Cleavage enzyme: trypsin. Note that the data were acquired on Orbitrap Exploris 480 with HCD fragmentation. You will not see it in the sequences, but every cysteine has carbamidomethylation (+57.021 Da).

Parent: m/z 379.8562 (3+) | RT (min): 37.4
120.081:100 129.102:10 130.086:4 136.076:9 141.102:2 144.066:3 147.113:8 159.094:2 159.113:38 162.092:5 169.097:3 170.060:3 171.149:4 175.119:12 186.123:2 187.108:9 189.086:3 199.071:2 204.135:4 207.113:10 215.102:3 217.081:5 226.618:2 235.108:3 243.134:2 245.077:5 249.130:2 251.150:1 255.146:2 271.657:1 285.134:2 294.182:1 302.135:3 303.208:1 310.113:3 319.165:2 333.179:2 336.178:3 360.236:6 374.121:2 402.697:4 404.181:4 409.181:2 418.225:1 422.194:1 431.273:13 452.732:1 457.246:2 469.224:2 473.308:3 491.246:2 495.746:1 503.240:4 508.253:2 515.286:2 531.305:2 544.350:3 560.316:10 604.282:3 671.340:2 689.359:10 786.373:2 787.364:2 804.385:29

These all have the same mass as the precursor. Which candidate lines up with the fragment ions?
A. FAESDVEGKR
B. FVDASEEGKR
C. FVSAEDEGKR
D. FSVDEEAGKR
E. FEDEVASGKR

Result: D, FSVDEEAGKR.

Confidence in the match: very high, 99%
Peak annotations: 120.081 = F immonium; 159.113 = int. SV-CO; 804.385 = y(7); 431.273 = y(4); 175.119 = y(1); 560.316 = y(5); 689.359 = y(6); 207.113 = a(2); 187.108 = int. SV; 360.236 = y(3); 245.077 = int. DE; 217.081 = int. DE-CO; 402.697 = y(7)^2; 169.097 = int. SV-H2O; 215.102 = int. VD; 235.108 = b(2); 336.178 = y(6)-H2O^2; 302.135 = int. SVD; 186.123 = int. GK; 787.364 = y(7)-NH3; 786.373 = y(7)-H2O; 374.121 = int. DEE; 495.746 = y(9)^2; 271.657 = y(5)-H2O^2